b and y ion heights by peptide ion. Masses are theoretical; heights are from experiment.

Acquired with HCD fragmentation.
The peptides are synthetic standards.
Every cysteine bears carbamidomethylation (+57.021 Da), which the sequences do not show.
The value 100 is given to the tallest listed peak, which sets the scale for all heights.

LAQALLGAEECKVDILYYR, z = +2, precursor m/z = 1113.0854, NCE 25
(175.12, 11.00) "y1" | (185.13, 4.00) "b2" | (313.19, 20.00) "b3"
(338.18, 10.00) "y2" | (384.22, 38.99) "b4" | (497.31, 43.99) "b5"
(501.25, 20.00) "y3" | (610.39, 24.00) "b6" | (614.33, 17.00) "y4"
(615.32, 5.00) "y9^2" | (667.41, 7.00) "b7" | (727.41, 37.01) "y5"
(738.45, 12.00) "b8" | (779.88, 4.00) "y12^2" | (808.39, 12.00) "y13^2"
(842.44, 18.99) "y6" | (864.93, 25.00) "y14^2" | (867.49, 10.00) "b9"
(921.48, 21.00) "y15^2" | (941.51, 13.00) "y7" | (957.00, 18.99) "y16^2"
(996.54, 7.00) "b10" | (1021.02, 18.99) "y17^2" | (1056.54, 8.00) "y18^2"
(1069.60, 7.00) "y8" | (1229.63, 22.00) "y9" | (1284.66, 3.00) "b12"
(1358.68, 30.00) "y10" | (1383.73, 12.00) "b13" | (1487.72, 29.00) "y11"
(1498.76, 22.00) "b14" | (1558.76, 17.00) "y12" | (1611.84, 7.00) "b15"
(1615.78, 100.00) "y13" | (1724.93, 9.00) "b16" | (1728.86, 37.01) "y14"
(1841.95, 10.00) "y15" | (1887.99, 4.00) "b17" | (1912.98, 4.00) "y16"

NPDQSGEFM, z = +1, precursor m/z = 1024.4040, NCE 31
(212.10, 79.00) "b2" | (297.13, 54.00) "y2" | (327.13, 68.99) "b3"
(455.19, 91.02) "b4" | (542.22, 47.00) "b5" | (698.28, 33.01) "y6"
(728.28, 100.00) "b7" | (910.36, 81.01) "y8"

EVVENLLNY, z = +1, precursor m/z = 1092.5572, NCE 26
(229.12, 9.00) "b2" | (296.12, 6.00) "y2" | (328.19, 7.00) "b3"
(409.21, 4.00) "y3" | (457.23, 10.00) "b4" | (522.29, 3.00) "y4"
(571.27, 28.00) "b5" | (636.34, 7.00) "y5" | (684.36, 100.00) "b6"
(765.38, 6.00) "y6" | (797.44, 36.01) "b7" | (864.45, 3.00) "y7"
(911.48, 12.00) "b8"

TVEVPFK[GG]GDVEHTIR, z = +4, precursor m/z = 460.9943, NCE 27
(175.12, 2.00) "y1" | (201.12, 40.99) "b2" | (263.66, 5.00) "y4^2"
(288.20, 2.00) "y2" | (328.18, 3.00) "y5^2" | (330.17, 11.00) "b3"
(377.71, 6.00) "y6^2" | (389.25, 5.00) "y3" | (390.21, 3.00) "y9^3"
(429.23, 4.00) "b4" | (435.23, 2.00) "y7^2" | (463.74, 23.00) "y8^2"
(471.58, 100.00) "y11^3" | (504.60, 6.00) "y12^3" | (526.31, 8.00) "y4"
(556.29, 2.00) "b14^3" | (584.81, 15.00) "y9^2" | (655.35, 5.00) "y5"
(658.34, 8.00) "y10^2" | (706.87, 64.99) "y11^2" | (754.42, 2.00) "y6"
(756.40, 3.00) "y12^2" | (869.45, 1.00) "y7" | (926.47, 6.00) "y8"
(1168.61, 1.00) "y9"

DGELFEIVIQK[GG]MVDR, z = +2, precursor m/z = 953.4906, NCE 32
(173.06, 7.00) "b2" | (175.12, 15.00) "y1" | (290.15, 9.00) "y2"
(302.10, 64.99) "b3" | (389.21, 5.00) "y3" | (415.18, 23.00) "b4"
(520.25, 15.00) "y4" | (562.25, 14.00) "b5" | (691.29, 23.00) "b6"
(746.40, 4.00) "y11^2" | (762.39, 23.00) "y5" | (804.38, 15.00) "b7"
(890.45, 49.00) "y6" | (903.45, 10.00) "b8" | (1003.54, 85.99) "y7"
(1016.53, 4.00) "b9" | (1102.60, 100.00) "y8" | (1215.69, 60.99) "y9"
(1344.73, 58.98) "y10" | (1491.80, 39.99) "y11"

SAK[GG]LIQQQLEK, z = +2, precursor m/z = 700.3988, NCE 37
(147.11, 23.00) "y1" | (159.08, 8.00) "b2" | (276.16, 21.00) "y2"
(378.22, 1.00) "b6^2" | (389.24, 25.00) "y3" | (401.21, 100.00) "b3"
(514.30, 32.01) "b4" | (517.30, 25.00) "y4" | (621.36, 5.00) "y9^2"
(627.35, 15.00) "b10^2" | (645.36, 27.00) "y5" | (773.42, 48.00) "y6"
(883.50, 3.00) "b7" | (886.50, 91.02) "y7" | (999.58, 66.02) "y8"
(1241.72, 5.00) "y9"

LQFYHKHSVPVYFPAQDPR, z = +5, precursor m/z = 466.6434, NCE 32
(175.12, 11.00) "y1" | (242.15, 9.00) "b2" | (272.17, 100.00) "y2"
(342.18, 3.00) "y6^2" | (389.22, 2.00) "b3" | (413.22, 1.00) "b10^3"
(515.26, 11.00) "y4" | (570.80, 5.00) "b9^2" | (586.29, 7.00) "y5"
(619.33, 3.00) "b10^2" | (668.86, 14.00) "b11^2" | (683.35, 10.00) "y6"
(750.39, 13.00) "b12^2" | (823.93, 1.00) "b13^2" | (993.48, 2.00) "y8"

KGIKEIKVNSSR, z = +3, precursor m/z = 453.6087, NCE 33
(175.12, 13.64) "y1" | (186.12, 4.54) "b2" | (262.15, 6.06) "y2"
(281.65, 3.03) "y5^2" | (299.21, 13.64) "b3" | (345.70, 24.24) "y6^2"
(349.18, 21.21) "y3" | (399.27, 12.12) "b7^2" | (402.24, 19.69) "y7^2"
(427.30, 6.06) "b4" | (448.80, 13.64) "b8^2" | (463.23, 100.00) "y4"
(466.76, 7.57) "y8^2" | (530.81, 42.42) "y9^2" | (556.35, 7.57) "b5"
(562.29, 95.41) "y5" | (587.35, 7.57) "y10^2" | (615.86, 63.61) "y11^2"
(669.43, 13.64) "b6" | (690.39, 27.27) "y6" | (797.52, 3.03) "b7"
(803.47, 13.64) "y7" | (932.52, 13.64) "y8" | (1060.61, 3.03) "y9"

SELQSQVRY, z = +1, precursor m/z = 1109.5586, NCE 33
(217.08, 22.00) "b2" | (330.17, 20.00) "b3" | (338.18, 12.00) "y2"
(437.25, 5.00) "y3" | (458.22, 25.00) "b4" | (545.26, 18.01) "b5"
(565.31, 10.00) "y4" | (652.34, 11.00) "y5" | (673.32, 18.01) "b6"
(772.38, 20.00) "b7" | (780.40, 9.00) "y6" | (893.48, 100.00) "y7"
(928.48, 47.00) "b8"

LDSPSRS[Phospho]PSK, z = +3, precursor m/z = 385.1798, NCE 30
(147.11, 66.99) "y1" | (229.12, 56.01) "b2" | (234.14, 31.01) "y2"
(331.20, 73.00) "y3" | (419.69, 89.01) "y7^2" | (463.21, 100.00) "y8^2"
(520.72, 58.01) "y9^2" | (838.38, 31.01) "y7"

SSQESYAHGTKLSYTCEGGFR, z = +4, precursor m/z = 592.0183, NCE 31
(175.07, 58.35) "b2" | (175.12, 14.59) "y1" | (303.13, 4.17) "b3"
(322.19, 4.17) "y2" | (363.16, 20.84) "y6^2" | (379.21, 14.59) "y3"
(413.68, 8.33) "y7^2" | (432.17, 4.17) "b4" | (436.23, 100.00) "y4"
(538.26, 25.00) "y14^3" | (561.94, 8.33) "y15^3" | (565.27, 79.15) "y5"
(616.29, 10.42) "y16^3" | (645.31, 29.17) "b12^2" | (659.32, 4.17) "y11^2"
(688.31, 56.25) "y18^3" | (731.00, 14.59) "y19^3" | (738.35, 35.42) "y13^2"
(760.01, 14.59) "y20^3" | (806.88, 43.75) "y14^2" | (826.35, 68.75) "y7"
(842.40, 18.75) "y15^2" | (923.93, 10.42) "y16^2" | (967.45, 29.17) "y17^2"
(989.41, 25.00) "y8" | (1031.97, 12.50) "y18^2" | (1076.45, 35.42) "y9"
(1189.53, 16.66) "y10"

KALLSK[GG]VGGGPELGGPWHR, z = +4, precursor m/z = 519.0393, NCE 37
(175.12, 24.00) "y1" | (199.11, 5.00) "y4^3" | (200.14, 8.00) "b2"
(298.16, 8.00) "y4^2" | (312.18, 14.00) "y2" | (313.22, 8.00) "b3"
(326.67, 3.00) "y5^2" | (355.18, 4.00) "y6^2" | (411.72, 3.00) "y7^2"
(426.31, 15.00) "b4" | (498.26, 13.00) "y3" | (524.77, 10.00) "y9^2"
(581.79, 4.00) "y11^2" | (595.31, 18.01) "y4" | (610.30, 12.00) "y12^2"
(652.33, 26.00) "y5" | (659.84, 8.00) "y13^2" | (709.35, 100.00) "y6"
(755.48, 7.00) "b6" | (822.44, 33.01) "y7" | (951.48, 11.00) "y8"
(1048.53, 4.00) "y9" | (1219.60, 6.00) "y12" | (1318.67, 4.00) "y13"